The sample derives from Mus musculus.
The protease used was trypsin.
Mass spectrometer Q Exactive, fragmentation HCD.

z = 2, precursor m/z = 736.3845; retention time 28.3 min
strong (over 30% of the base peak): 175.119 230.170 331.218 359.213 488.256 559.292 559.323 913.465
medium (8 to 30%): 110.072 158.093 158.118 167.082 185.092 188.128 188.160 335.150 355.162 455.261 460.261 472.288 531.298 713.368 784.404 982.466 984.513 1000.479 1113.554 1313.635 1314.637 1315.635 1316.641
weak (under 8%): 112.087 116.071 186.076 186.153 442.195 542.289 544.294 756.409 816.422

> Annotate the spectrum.
y1 (175.119); y4 (472.288); y5 (559.323); y8 (816.422); y10 (984.513); y11 (1113.554); b1 (359.213); b2 (488.256); b3 (559.292); b5 (713.368); b6 (784.404); b8 (1000.479); y1-NH3 (158.093); y4-NH3 (455.261); y5-NH3 (542.289); b8-H2O (982.466); a1 (331.218); a2 (460.261); a3 (531.298); a6 (756.409); int SP-H2O (167.082); int SP (185.092); int EAPG (355.162); int PGAES (442.195); imm(R-NH3) (112.087); tag ion (230.170)

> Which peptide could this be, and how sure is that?
[TMT6plex]-EEAPGAESPSLR - confident, 99%

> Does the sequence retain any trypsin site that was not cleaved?
Zero missed sites.

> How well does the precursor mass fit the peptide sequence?
Taking 736.3831 as the calculated m/z, the error equals +1.8 ppm.

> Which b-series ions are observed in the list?
b1, b2, b3, b5, b6 and b8.